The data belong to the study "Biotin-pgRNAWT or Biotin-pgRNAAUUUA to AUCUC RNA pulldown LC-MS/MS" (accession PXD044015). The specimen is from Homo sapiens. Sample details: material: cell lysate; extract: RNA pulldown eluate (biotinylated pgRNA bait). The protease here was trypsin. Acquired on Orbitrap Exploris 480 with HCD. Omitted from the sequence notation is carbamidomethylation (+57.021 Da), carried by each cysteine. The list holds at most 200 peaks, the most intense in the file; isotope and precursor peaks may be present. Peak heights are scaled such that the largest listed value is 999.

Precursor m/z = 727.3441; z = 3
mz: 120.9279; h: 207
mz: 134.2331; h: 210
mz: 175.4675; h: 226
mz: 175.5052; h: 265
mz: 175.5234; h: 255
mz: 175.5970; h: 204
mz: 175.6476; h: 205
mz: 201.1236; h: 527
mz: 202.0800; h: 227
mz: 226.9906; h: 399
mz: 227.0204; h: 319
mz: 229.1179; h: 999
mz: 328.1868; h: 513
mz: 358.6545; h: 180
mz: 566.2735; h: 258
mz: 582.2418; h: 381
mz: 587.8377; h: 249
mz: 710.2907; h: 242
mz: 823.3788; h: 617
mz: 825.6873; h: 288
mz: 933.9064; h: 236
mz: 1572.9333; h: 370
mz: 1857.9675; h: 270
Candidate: VEVITGEEAESNVLQM[+15.9949]QCK
Conf.: 90%
Monoisotopic mass: 2179.0137 Da
Error: -1.5 ppm
Bond coverage: 5 of 18
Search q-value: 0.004
Precursor neutral mass: 2179.010 Da
Stretches of unproven order: V1-E2, I4-V13, M16-K19
Interpreted peaks: a2 at 201.1236, internal SN at 202.0800, b2 at 229.1179, b3 at 328.1868, y4 at 582.2418, y5 at 710.2907, y6 at 823.3788